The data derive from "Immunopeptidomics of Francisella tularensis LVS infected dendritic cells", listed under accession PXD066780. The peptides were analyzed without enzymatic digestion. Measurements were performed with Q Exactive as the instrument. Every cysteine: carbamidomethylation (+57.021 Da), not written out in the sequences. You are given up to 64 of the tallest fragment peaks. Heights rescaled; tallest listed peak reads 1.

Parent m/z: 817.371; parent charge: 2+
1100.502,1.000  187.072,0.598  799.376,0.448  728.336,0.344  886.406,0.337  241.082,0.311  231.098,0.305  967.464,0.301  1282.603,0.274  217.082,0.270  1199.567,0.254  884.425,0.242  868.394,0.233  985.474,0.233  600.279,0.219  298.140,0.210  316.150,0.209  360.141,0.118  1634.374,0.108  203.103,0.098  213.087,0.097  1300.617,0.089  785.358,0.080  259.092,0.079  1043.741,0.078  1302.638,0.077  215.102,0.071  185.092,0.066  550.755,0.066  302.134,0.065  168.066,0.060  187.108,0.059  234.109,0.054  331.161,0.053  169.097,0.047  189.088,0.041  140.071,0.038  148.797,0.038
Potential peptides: {"SEVFHQASVDVTEEG": "99%"}
Modifications: none | Molecular formula: C69H104N18O28 | Theoretical neutral mass: 1632.7267 Da | Bonds covered: 10 of 14 | Species: Mus musculus | Measured neutral mass: 1632.727 Da | Order not shown by the fragments: S1-E2, F4-H5, E13-G15
Peak identities: {"b2": 217.082, "b3": 316.150, "b5": 600.279, "b6": 728.336, "b7": 799.376, "b8": 886.406, "b9": 985.474, "b10": 1100.502, "b10++": 550.755, "b11": 1199.567, "b12": 1300.617, "y2-H2O": 187.072, "b3-H2O": 298.140, "b8-H2O": 868.394, "b9-H2O": 967.464, "b12-H2O": 1282.603, "a2": 189.088, "int SV-H2O": 169.097, "int SV": 187.108, "int TE-CO": 203.103, "int TE-H2O": 213.087, "int VD": 215.102, "int TE": 231.098, "int EE-H2O": 241.082, "int EE": 259.092, "int SVD": 302.134, "int TEE": 360.141}